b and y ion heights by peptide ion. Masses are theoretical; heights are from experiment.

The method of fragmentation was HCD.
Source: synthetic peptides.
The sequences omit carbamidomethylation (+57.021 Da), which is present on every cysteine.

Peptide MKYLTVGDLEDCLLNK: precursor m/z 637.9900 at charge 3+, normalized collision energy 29
147.113 ... 243 y1; 244.166 ... 22 y4 2+; 260.143 ... 132 b2; 261.156 ... 558 y2; 324.181 ... 36 y5 2+
374.240 ... 333 y3; 381.694 ... 56 y6 2+; 423.206 ... 86 b3; 446.216 ... 24 y7 2+; 454.731 ... 127 b8 2+
487.324 ... 214 y4; 502.758 ... 95 y8 2+; 511.273 ... 26 b9 2+; 536.290 ... 169 b4; 637.338 ... 175 b5
647.354 ... 323 y5; 713.323 ... 29 b12 2+; 736.406 ... 184 b6; 762.381 ... 1000 y6; 793.428 ... 60 b7
890.961 ... 44 y15 2+; 891.424 ... 929 y7; 908.455 ... 590 b8; 1004.508 ... 154 y8; 1021.539 ... 111 b9
1119.535 ... 66 y9; 1150.581 ... 29 b10; 1176.557 ... 225 y10

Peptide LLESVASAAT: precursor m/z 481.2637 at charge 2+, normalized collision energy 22
120.066 ... 73 y1; 191.103 ... 38 y2; 227.175 ... 1000 b2; 349.172 ... 27 y4; 356.218 ... 164 b3
420.209 ... 23 y5; 443.250 ... 49 b4; 542.318 ... 48 b5; 606.309 ... 34 y7; 613.356 ... 19 b6
735.352 ... 155 y8; 771.425 ... 31 b8; 842.462 ... 16 b9; 848.436 ... 18 y9

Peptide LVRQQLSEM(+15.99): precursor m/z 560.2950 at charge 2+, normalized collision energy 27
166.053 ... 1000 y1; 213.160 ... 68 b2; 295.096 ... 227 y2; 313.193 ... 12 b5 2+; 369.261 ... 90 b3
369.735 ... 25 b6 2+; 382.128 ... 386 y3; 413.251 ... 33 b7 2+; 477.772 ... 35 b8 2+; 495.212 ... 99 y4
497.319 ... 56 b4; 623.271 ... 17 y5; 625.378 ... 288 b5; 738.462 ... 854 b6; 751.329 ... 25 y6
825.494 ... 545 b7; 907.430 ... 225 y7; 954.537 ... 803 b8; 1006.499 ... 19 y8

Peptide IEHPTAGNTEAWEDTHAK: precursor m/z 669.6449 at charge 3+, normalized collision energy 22
147.113 ... 154 y1; 218.150 ... 64 y2; 243.134 ... 111 b2; 380.193 ... 522 b3; 410.701 ... 55 b8 2+
443.706 ... 326 y7 2+; 456.257 ... 78 y4; 461.225 ... 177 b9 2+; 479.225 ... 281 y8 2+; 525.746 ... 247 b10 2+
543.746 ... 101 y9 2+; 561.265 ... 163 b11 2+; 571.283 ... 177 y5; 594.270 ... 77 y10 2+; 654.304 ... 175 b12 2+
700.326 ... 455 y6; 814.371 ... 1000 y15 2+; 820.395 ... 144 b8; 882.900 ... 346 y16 2+; 886.405 ... 482 y7
895.392 ... 147 b16 2+; 921.442 ... 134 b9; 930.911 ... 88 b17 2+; 957.442 ... 440 y8; 1050.485 ... 95 b10
1086.485 ... 69 y9; 1121.522 ... 281 b11

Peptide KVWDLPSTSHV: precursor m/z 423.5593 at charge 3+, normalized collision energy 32
118.086 ... 152 y1; 228.171 ... 80 b2; 255.145 ... 621 y2; 314.158 ... 306 y6 2+; 342.177 ... 241 y3
414.250 ... 137 b3; 443.225 ... 149 y4; 529.277 ... 1000 b4; 530.257 ... 785 y5; 627.310 ... 448 y6
642.361 ... 300 b5

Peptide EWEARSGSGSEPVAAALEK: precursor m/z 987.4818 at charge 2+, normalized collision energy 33
147.113 ... 340 y1; 276.155 ... 548 y2; 316.129 ... 76 b2; 389.239 ... 521 y3; 460.277 ... 532 y4
531.314 ... 382 y5; 588.749 ... 167 b11 2+; 602.351 ... 362 y6; 637.276 ... 328 b12 2+; 672.310 ... 143 b5
686.810 ... 337 b13 2+; 722.329 ... 580 b14 2+; 757.847 ... 521 b15 2+; 759.342 ... 21 b6; 765.400 ... 289 y16 2+
793.366 ... 274 b16 2+; 798.472 ... 360 y8; 816.363 ... 49 b7; 829.921 ... 24 y17 2+; 849.908 ... 19 b17 2+
903.396 ... 75 b8; 914.429 ... 29 b18 2+; 922.961 ... 203 y18 2+; 960.417 ... 31 b9; 1047.449 ... 131 b10
1071.568 ... 50 y11; 1176.492 ... 1000 b11; 1215.622 ... 21 y13; 1302.654 ... 90 y14; 1372.613 ... 241 b13
1443.650 ... 197 b14; 1514.687 ... 203 b15; 1585.724 ... 240 b16; 1698.808 ... 102 b17; 1827.851 ... 32 b18

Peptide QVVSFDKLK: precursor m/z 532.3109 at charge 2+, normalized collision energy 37
147.113 ... 590 y1; 228.134 ... 304 b2; 260.197 ... 375 y2; 327.203 ... 74 b3; 369.213 ... 110 y6 2+
388.292 ... 366 y3; 418.747 ... 34 y7 2+; 503.319 ... 252 y4; 650.387 ... 286 y5; 737.419 ... 1000 y6
836.488 ... 627 y7; 935.556 ... 51 y8

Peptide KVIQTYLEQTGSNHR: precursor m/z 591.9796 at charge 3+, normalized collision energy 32
156.593 ... 32 y2 2+; 175.119 ... 389 y1; 228.171 ... 76 b2; 257.130 ... 79 y4 2+; 285.641 ... 126 y5 2+
312.178 ... 96 y2; 336.165 ... 142 y6 2+; 341.255 ... 116 b3; 400.194 ... 49 y7 2+; 426.221 ... 114 y3
464.715 ... 55 y8 2+; 513.253 ... 279 y4; 521.257 ... 79 y9 2+; 570.274 ... 877 y5; 570.361 ... 212 b5
602.789 ... 61 y10 2+; 653.313 ... 249 y11 2+; 671.322 ... 1000 y6; 733.424 ... 337 b6; 773.884 ... 75 y13 2+
799.381 ... 471 y7; 800.410 ... 305 b14 2+; 846.508 ... 271 b7; 928.423 ... 331 y8; 975.551 ... 179 b8
1041.507 ... 112 y9